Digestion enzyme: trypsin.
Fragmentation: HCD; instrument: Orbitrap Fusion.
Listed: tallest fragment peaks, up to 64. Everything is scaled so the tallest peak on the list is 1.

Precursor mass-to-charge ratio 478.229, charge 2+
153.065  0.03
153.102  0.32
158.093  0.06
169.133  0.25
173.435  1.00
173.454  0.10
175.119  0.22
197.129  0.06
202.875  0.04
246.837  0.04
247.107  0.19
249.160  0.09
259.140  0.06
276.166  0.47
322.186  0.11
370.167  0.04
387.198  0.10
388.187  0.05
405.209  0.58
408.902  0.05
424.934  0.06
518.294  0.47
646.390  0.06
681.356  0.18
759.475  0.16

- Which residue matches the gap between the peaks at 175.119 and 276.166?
  The spacing of 101.047 matches threonine (T), whose residue mass is 101.048.

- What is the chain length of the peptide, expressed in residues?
  It has 7 residues.

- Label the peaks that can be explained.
  175.119 y1, 276.166 y2, 405.209 y3, 518.294 y4, 681.356 y5, 158.093 y1-NH3, 259.140 y2-NH3, 387.198 y3-H2O, 388.187 y3-NH3, 247.107 a2

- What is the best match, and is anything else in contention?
  [Gln->pyro-Glu]-QYYIETR 99%

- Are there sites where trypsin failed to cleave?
  No missed cleavages.

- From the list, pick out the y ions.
  y1, y2, y3, y4 and y5.